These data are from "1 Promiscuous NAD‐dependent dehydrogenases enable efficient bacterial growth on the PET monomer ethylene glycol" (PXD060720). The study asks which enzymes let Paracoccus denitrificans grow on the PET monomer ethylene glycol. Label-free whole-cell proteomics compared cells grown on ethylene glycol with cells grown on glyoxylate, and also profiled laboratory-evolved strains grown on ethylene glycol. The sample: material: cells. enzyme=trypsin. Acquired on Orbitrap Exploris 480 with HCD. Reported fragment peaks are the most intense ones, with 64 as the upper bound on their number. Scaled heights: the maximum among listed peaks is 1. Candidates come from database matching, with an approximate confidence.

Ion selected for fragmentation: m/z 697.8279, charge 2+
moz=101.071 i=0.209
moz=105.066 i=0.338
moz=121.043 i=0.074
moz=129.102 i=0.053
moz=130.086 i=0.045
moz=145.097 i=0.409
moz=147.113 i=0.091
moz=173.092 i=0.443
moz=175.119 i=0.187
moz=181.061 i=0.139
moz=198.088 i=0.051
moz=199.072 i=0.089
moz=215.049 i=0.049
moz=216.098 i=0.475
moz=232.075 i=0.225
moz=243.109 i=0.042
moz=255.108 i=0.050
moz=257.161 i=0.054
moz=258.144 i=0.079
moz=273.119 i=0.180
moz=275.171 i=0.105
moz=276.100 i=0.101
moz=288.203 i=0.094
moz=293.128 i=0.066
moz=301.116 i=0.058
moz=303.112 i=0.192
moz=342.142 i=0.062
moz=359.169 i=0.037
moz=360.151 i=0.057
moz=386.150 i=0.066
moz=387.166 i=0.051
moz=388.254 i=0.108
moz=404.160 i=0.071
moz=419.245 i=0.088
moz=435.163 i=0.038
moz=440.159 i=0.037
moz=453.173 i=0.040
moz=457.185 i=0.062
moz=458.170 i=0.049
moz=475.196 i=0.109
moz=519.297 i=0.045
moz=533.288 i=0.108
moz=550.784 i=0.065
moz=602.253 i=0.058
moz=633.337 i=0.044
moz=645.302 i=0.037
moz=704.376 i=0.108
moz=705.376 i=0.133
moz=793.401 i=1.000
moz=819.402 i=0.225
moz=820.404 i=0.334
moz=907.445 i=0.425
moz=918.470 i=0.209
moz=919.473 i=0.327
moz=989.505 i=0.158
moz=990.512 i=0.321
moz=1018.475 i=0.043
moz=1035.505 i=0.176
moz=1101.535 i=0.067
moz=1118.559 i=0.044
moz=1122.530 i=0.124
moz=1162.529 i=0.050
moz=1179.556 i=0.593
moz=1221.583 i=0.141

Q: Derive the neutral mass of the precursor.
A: 1393.641 Da = 2 × (m/z − 1.00728).

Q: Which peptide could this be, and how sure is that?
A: SQGSQNPYNMIR (0.99)

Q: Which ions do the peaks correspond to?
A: 793.401 is y6, 1179.556 is y10, 216.098 is b2, 907.445 is y7, 101.071 is Q immonium, 175.119 is y1, 273.119 is b3, 1035.505 is y8, 1122.530 is y9, 533.288 is y4, 288.203 is y2, 199.072 is b2-NH3, 419.245 is y3, 342.142 is b4-H2O, 602.253 is b6, 360.151 is b4, 198.088 is b2-H2O, 255.108 is b3-H2O, 1162.529 is y10-NH3, 1018.475 is y8-NH3, 243.109 is internal QN, 645.302 is y11-H2O++

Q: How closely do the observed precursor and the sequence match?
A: The deviation from the calculated m/z of 697.8277 is +0.3 ppm.

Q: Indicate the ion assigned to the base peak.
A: You are looking at y6 at m/z 793.401, which corresponds to the last 6 residues (PYNMIR), charge 1+.

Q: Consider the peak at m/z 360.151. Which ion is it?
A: The signal at m/z 360.151 corresponds to b4, namely the first 4 residues (SQGS), charge 1+.